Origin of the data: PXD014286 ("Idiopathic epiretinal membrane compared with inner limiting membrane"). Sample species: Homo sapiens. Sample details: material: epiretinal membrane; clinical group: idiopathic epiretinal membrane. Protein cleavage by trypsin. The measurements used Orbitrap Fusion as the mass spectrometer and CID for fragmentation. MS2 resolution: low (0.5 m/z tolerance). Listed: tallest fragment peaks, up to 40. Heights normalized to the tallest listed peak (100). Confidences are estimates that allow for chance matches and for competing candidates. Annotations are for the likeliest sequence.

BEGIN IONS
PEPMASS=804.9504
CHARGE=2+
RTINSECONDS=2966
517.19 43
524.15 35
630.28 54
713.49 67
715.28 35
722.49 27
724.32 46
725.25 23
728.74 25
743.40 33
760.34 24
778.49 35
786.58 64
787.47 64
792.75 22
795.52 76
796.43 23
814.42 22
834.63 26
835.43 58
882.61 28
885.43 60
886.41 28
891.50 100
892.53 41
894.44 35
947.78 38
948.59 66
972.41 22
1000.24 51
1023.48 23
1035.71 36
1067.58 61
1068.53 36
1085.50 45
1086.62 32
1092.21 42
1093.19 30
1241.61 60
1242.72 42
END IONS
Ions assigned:
* 524.15 = y_5
* 724.32 = y_7 +SL
* 894.44 = y_9 +VA
* 1023.48 = y_10 +E
* 715.28 = b_6
* 814.42 = b_7 +V
* 885.43 = b_8 +A
* 972.41 = b_9 +S
* 1085.50 = b_10 +L
* 1241.61 = b_12 +GV
* 725.25 = y_7 M+1
* 886.41 = b_8 M+1
* 1086.62 = b_10 M+1
* 1242.72 = b_12 M+1
Candidate: IVPYIEVASLGVTTF
Probability: 99%
Modified residues: none; Chemical formula: C77H121N15O22; Error: +3.2 ppm; Intensity explained: 30%; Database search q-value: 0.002; Source protein: Prosaposin receptor GPR37 (GPR37, O15354); Protein's organism: Homo sapiens; Residues whose order the peaks leave open: I1-I5, G11-V12, T13-F15